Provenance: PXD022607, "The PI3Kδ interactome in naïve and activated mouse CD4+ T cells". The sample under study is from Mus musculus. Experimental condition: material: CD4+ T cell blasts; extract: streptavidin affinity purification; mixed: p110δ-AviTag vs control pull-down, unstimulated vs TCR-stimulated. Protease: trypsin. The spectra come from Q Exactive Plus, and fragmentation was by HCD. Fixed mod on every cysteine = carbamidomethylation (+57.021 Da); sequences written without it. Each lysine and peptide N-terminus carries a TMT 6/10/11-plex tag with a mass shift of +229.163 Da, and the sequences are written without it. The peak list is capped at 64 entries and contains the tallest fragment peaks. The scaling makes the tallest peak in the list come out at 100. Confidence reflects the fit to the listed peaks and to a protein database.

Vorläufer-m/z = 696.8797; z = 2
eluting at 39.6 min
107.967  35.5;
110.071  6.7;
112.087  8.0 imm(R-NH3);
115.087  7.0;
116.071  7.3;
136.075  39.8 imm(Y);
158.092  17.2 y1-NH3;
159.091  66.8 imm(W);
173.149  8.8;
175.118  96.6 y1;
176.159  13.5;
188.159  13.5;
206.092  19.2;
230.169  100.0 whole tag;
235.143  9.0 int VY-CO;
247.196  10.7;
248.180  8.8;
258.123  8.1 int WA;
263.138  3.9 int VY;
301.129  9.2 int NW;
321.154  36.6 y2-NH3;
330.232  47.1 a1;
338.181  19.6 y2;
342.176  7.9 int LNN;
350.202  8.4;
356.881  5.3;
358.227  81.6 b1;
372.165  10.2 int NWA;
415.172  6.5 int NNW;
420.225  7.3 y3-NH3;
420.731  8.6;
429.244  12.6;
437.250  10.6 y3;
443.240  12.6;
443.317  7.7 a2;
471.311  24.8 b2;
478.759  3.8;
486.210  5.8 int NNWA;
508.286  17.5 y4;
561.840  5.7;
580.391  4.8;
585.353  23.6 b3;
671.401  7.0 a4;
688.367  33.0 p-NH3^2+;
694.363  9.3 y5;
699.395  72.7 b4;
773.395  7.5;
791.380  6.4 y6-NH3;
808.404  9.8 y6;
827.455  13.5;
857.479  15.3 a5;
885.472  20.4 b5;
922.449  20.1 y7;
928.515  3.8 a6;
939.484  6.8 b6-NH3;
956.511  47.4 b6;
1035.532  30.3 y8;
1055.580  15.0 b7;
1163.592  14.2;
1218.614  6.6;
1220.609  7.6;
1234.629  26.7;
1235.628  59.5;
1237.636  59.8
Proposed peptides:
* QLNNWAVYR: 0.99
PTMs: only the fixed ones | Elemental formula: C61[13C]4H98N17[15N]O16 | Error: -4.6 ppm | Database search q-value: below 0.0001